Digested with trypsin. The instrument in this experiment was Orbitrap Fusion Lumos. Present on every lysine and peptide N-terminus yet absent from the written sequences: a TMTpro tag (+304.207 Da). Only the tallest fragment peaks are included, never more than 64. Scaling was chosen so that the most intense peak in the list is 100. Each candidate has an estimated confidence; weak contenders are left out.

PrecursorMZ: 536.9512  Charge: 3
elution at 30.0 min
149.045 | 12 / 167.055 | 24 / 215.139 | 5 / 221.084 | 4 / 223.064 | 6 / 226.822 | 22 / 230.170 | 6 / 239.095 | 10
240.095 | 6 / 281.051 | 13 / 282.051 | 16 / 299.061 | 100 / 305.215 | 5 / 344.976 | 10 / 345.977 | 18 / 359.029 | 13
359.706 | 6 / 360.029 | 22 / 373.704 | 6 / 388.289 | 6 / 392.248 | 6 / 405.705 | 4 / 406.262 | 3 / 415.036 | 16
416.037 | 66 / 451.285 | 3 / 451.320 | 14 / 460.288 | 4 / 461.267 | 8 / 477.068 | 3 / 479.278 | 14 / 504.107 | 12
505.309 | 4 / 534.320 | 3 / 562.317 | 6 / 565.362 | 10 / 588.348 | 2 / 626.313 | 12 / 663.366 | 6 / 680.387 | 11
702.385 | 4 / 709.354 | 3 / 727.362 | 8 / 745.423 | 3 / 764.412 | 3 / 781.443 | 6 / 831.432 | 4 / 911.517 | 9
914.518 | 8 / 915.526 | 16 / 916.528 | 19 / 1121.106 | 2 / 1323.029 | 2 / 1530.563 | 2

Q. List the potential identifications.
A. {"SSM[Oxidation]TTTDNK": "confident, 99%"}

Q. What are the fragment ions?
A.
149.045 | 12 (?) / 167.055 | 24 (?) / 215.139 | 5 (?) / 221.084 | 4 (?) / 223.064 | 6 (?) / 226.822 | 22 (?) / 230.170 | 6 (?) / 239.095 | 10 (?)
240.095 | 6 (?) / 281.051 | 13 (?) / 282.051 | 16 (?) / 299.061 | 100 (?) / 305.215 | 5 (cleaved tag) / 344.976 | 10 (?) / 345.977 | 18 (?) / 359.029 | 13 (?)
359.706 | 6 (?) / 360.029 | 22 (?) / 373.704 | 6 (?) / 388.289 | 6 (?) / 392.248 | 6 (b1) / 405.705 | 4 (?) / 406.262 | 3 (?) / 415.036 | 16 (?)
416.037 | 66 (?) / 451.285 | 3 (a2) / 451.320 | 14 (y1) / 460.288 | 4 (?) / 461.267 | 8 (b2-H2O) / 477.068 | 3 (?) / 479.278 | 14 (b2) / 504.107 | 12 (?)
505.309 | 4 (?) / 534.320 | 3 (?) / 562.317 | 6 (b3-CH4SO) / 565.362 | 10 (y2) / 588.348 | 2 (?) / 626.313 | 12 (b3) / 663.366 | 6 (y3-NH3) / 680.387 | 11 (y3)
702.385 | 4 (?) / 709.354 | 3 (b4-H2O) / 727.362 | 8 (b4) / 745.423 | 3 (?) / 764.412 | 3 (y4-NH3) / 781.443 | 6 (y4) / 831.432 | 4 (?) / 911.517 | 9 (?)
914.518 | 8 (?) / 915.526 | 16 (?) / 916.528 | 19 (?) / 1121.106 | 2 (?) / 1323.029 | 2 (?) / 1530.563 | 2 (?)